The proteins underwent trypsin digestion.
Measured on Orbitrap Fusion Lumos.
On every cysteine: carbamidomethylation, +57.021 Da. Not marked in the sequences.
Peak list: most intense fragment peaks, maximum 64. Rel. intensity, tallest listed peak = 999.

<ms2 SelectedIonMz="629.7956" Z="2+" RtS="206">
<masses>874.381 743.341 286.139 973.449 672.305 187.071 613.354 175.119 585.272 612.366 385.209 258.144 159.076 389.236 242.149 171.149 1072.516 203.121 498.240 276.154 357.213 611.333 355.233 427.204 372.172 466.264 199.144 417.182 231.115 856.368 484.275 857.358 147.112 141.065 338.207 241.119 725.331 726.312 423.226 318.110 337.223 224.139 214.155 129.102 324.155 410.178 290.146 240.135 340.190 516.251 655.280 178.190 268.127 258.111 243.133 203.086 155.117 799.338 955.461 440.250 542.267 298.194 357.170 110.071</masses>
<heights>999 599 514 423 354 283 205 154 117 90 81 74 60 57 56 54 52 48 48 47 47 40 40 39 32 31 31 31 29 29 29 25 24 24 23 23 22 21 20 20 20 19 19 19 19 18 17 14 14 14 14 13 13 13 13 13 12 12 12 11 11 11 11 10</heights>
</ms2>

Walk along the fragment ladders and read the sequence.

With m/z 629.7956 and charge 2+, the precursor has a neutral mass of 1257.577 Da.

Beginning at water plus a proton (19.018), read the y ions from the C-terminus:
y1 175.119: +156.101 = R
y2 290.146: +115.027 = D
y3 427.204: +137.058 = H
y4 498.240: +71.036 = A
y5 585.272: +87.032 = S
y6 672.305: +87.033 = S
y7 743.341: +71.036 = A
y8 874.381: +131.040 = M
y9 973.449: +99.068 = V
y10 1072.516: +99.067 = V
How far from the last y ion to MH+? 186.07 = a gap that fits W, or A + D, or E + G (order open)

b fragments, read from the N-terminus, starting with one proton (1.007):
b 187.071: +186.064 = a gap that fits W, or A + D, or E + G (order open)
b 286.139: +99.068 = V
b 385.209: +99.070 = V
b 516.251: +131.042 = M

So far the sequence reads [186.064]VVMASSAHDR, with masses in place of the unread parts.

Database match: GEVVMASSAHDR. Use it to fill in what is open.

GE weighs 186.064, for the gap of 186.064.
The peptide's calculated mass is 1257.577 Da.

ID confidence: very high
Fragment matches: imm. H = 110.071, a2 = 159.076, internal VV-28 = 171.149, y1 = 175.119, b2 = 187.071, internal VV = 199.144, internal MA = 203.086, internal VM-28 = 203.121, internal VM = 231.115, a3 = 258.144, b3-18 = 268.127, b3 = 286.139, y2 = 290.146, a4 = 357.213, y7^2 = 372.172, b4 = 385.209, y3-17 = 410.178, y3 = 427.204, y4 = 498.240, b5 = 516.251, y5 = 585.272, y6-17 = 655.280, y6 = 672.305, y7-18 = 725.331, y7-17 = 726.312, y7 = 743.341, y8-18 = 856.368, y8-17 = 857.358, y8 = 874.381, y9 = 973.449, y10 = 1072.516